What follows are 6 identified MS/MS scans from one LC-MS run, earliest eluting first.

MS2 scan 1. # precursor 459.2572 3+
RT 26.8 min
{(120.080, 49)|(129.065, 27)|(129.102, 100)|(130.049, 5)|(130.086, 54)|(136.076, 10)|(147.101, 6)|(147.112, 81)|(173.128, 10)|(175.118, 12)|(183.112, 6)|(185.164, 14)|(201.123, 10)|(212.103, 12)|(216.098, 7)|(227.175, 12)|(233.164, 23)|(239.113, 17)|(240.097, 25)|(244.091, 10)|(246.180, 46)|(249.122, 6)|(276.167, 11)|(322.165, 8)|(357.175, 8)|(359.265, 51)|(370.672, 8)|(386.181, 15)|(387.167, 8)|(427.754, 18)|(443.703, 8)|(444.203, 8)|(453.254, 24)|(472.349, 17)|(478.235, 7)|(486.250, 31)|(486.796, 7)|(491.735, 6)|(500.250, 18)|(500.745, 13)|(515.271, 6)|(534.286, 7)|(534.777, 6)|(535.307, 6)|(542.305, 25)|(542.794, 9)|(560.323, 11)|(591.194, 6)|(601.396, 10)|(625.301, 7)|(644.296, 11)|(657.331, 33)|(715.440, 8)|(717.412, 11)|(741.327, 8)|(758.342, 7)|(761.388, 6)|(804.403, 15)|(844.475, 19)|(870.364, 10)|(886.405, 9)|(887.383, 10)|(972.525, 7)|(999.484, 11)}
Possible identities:
1. QQFKENEILVK - 99%
Molecular formula: C62H102N16O19
Peak assignments:
120.08  immonium F
129.10  y1-18
130.09  y1-17
147.11  y1
216.10  internal EN-28
227.18  internal IL
239.11  b2-18
240.10  b2-17
244.09  internal EN
246.18  y2
322.17  b5-18^2
357.18  internal NEI
359.27  y3
386.18  b3-18
387.17  b3-17
443.70  b7-18^2
444.20  b7-17^2
453.25  precursor-18^3
472.35  y4
486.80  y8^2
500.25  b8-18^2
500.75  b8-17^2
560.32  y9^2
601.40  y5
644.30  b5-17
715.44  y6
758.34  b6-17
844.48  y7
886.41  b7-18
887.38  b7-17
999.48  b8-18

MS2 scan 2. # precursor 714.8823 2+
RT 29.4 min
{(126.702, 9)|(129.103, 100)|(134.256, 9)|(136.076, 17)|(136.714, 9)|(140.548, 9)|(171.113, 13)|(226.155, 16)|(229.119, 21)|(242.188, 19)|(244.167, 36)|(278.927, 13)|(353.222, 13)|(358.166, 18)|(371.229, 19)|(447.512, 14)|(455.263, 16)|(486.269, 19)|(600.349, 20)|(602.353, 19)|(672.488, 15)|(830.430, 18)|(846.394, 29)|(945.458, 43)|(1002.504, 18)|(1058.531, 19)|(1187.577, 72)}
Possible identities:
1. LKELDELTNEPK - 90%
Molecular formula: C62H105N15O23
Peak assignments:
129.10  y1-18
226.16  y2-18
242.19  b2
244.17  y2
353.22  b3-18
371.23  b3
830.43  y7
945.46  y8
1058.53  y9
1187.58  y10

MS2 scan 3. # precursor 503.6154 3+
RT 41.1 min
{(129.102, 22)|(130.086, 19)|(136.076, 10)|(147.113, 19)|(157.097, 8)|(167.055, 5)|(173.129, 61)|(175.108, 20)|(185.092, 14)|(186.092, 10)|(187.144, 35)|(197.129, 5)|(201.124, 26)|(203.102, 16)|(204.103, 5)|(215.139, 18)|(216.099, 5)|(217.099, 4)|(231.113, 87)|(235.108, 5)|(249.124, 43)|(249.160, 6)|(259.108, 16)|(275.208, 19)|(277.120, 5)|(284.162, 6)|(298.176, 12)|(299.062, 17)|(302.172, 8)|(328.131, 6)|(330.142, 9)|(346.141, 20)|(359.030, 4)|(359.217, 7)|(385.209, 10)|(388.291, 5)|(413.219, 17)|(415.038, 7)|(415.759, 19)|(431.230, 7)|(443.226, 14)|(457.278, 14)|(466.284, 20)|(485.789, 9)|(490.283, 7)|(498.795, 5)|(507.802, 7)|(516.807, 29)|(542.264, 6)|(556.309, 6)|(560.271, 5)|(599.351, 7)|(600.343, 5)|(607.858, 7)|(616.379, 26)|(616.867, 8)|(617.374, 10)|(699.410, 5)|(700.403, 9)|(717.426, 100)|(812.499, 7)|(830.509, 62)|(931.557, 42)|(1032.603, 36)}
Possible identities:
1. EFSLTTLTNNIKK - 99%
Molecular formula: C67H113N17O22
Peak assignments:
129.10  y1-18
130.09  y1-17
147.11  y1
173.13  internal SL-28
175.11  internal TT-28
185.09  internal TT-18
187.14  internal LT-28
197.13  internal LT-18
201.12  internal SL
203.10  internal TT
215.14  internal LT
216.10  internal TN
217.10  internal FS-18
235.11  internal FS
249.12  a2
259.11  b2-18
275.21  y2
277.12  b2
284.16  internal SLT-18
302.17  internal SLT
330.14  internal TNN
346.14  b3-18
359.22  y6^2
388.29  y3
415.76  y7^2
443.23  internal LTNN
457.28  y8-18^2
466.28  y8^2
507.80  y9-18^2
516.81  y9^2
560.27  b5-18
599.35  y5-17
607.86  y11-18^2
616.38  y5
616.87  y11^2
617.37  y11^2+i
699.41  y6-18
700.40  y6-17
717.43  y6
812.50  y7-18
830.51  y7
931.56  y8
1032.60  y9

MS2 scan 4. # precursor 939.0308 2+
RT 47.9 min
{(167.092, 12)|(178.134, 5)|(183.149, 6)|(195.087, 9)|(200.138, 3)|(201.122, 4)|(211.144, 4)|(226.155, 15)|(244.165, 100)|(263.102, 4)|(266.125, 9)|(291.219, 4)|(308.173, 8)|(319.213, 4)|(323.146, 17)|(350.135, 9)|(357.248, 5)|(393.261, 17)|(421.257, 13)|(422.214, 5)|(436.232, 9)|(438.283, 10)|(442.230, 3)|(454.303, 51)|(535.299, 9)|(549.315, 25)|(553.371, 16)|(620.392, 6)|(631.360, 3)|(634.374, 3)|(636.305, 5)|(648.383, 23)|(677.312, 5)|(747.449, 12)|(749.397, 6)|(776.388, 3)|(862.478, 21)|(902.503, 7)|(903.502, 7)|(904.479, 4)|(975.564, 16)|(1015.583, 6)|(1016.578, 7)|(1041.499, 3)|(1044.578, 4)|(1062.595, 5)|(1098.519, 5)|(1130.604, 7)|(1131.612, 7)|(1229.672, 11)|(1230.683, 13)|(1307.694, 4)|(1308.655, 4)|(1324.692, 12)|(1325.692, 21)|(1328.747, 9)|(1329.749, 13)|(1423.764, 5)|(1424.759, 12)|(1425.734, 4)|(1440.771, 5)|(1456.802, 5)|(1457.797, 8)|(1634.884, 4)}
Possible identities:
1. ILGHQVVDISFDVPLPK - 99%
Molecular formula: C88H141N21O24
Peak assignments:
167.09  internal GH-28
183.15  internal PL-28
195.09  internal GH
201.12  internal IS
211.14  internal PL
226.16  y2-18
244.17  y2
263.10  internal FD
266.13  internal HQ
308.17  internal LGH
323.15  internal GHQ
350.14  internal SFD
357.25  y3
393.26  a4
421.26  b4
422.21  internal GHQV
436.23  internal LGHQ
442.23  internal QVVD
454.30  y4
549.32  b5
553.37  y5
620.39  a6
631.36  b6-17
648.38  b6
747.45  b7
862.48  b8
902.50  y8
903.50  y8+i
975.56  b9
1015.58  y9
1016.58  y9+i
1044.58  b10-18
1062.60  b10
1130.60  y10
1131.61  y10+i
1229.67  y11
1230.68  y11+i
1324.69  b12
1328.75  y12
1329.75  y12+i
1423.76  b13
1456.80  y13
1457.80  y13+i

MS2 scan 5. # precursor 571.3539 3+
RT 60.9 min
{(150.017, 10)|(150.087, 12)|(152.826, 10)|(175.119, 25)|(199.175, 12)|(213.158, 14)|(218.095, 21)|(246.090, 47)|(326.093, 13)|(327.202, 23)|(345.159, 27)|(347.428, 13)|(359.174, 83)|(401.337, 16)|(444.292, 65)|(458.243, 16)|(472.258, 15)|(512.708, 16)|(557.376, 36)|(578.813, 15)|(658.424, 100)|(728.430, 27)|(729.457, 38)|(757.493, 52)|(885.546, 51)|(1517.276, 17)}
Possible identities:
1. QLIYPLVQVTLGVIR - 99%
Molecular formula: C81H138N20O20
Peak assignments:
175.12  y1
213.16  internal LV
327.20  internal VQV
444.29  y4
557.38  y5
658.42  y6
728.43  b6
757.49  y7
885.55  y8

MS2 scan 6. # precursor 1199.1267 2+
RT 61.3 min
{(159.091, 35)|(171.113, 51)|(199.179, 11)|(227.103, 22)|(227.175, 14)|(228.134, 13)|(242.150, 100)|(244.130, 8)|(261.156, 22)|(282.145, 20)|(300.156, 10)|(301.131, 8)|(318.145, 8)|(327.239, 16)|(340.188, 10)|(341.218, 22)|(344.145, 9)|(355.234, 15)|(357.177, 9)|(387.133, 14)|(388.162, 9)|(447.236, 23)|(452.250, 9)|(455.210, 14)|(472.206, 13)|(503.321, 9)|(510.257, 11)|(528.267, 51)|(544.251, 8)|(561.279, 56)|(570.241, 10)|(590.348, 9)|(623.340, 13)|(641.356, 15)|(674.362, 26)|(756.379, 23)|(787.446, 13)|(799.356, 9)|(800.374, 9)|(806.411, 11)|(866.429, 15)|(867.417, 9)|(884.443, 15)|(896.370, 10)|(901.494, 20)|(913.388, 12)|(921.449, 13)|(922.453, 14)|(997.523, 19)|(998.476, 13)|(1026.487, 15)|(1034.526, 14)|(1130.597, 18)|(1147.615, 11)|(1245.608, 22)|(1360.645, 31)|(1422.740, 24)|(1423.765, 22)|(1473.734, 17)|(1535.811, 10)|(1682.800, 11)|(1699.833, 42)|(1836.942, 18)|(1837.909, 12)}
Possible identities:
1. IIYTAGGDAIFQLIDSESGSVLK - 90%
Molecular formula: C108H173N25O36
Peak assignments:
199.18  a2
227.18  b2
503.32  y5
590.35  y6
806.41  y8
921.45  y9
922.45  y9+i
1034.53  y10
1130.60  y11-17
1147.62  y11
1422.74  y13
1535.81  y14
Another precursor seems to contribute: GIAIPTTIDIDQISGGWC[Carbamidomethyl]PEIDDTQNLLNWNK, 3+, precursor 1199.92. Ions: b2 171.11, b3 242.15, y2 261.16, b4 355.23, y3 447.24, y4 561.28, y5 674.36, y6 787.45, y10 1245.61, y11 1360.65, y12 1473.73

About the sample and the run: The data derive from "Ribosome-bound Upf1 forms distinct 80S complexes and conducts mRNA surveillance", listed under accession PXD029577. Biological source: Saccharomyces cerevisiae. Protease: trypsin.